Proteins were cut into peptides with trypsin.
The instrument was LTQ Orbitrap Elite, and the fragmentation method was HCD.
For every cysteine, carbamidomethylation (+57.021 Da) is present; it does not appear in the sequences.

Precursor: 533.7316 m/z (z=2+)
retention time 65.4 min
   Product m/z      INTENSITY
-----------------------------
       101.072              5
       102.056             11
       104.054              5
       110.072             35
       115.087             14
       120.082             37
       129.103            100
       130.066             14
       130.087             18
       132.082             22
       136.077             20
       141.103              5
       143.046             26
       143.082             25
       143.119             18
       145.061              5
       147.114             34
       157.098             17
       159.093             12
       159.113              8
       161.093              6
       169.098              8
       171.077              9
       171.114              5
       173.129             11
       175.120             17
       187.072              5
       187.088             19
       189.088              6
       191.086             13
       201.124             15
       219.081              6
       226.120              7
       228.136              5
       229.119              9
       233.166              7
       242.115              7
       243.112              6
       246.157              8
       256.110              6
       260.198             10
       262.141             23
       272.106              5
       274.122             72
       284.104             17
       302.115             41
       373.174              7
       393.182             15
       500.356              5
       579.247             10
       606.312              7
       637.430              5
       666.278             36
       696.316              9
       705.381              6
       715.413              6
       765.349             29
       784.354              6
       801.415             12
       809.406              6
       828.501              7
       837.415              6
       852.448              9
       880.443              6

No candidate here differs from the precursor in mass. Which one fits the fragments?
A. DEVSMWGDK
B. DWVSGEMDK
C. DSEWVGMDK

B, sequence DWVSGEMDK. The b and y ion matches total 2 for A, 7 for B and 3 for C.

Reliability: confident
Fragment assignments: 129.103 y1-18, 274.122 a2, 302.115 b2, 666.278 y6, 147.114 y1, 765.349 y7, 262.141 y2, 130.087 y1-17, 284.104 b2-18, 393.182 y3, 159.093 imm(W), 102.056 imm(E), 579.247 y5, 373.174 internal VSGE, 104.054 imm(M)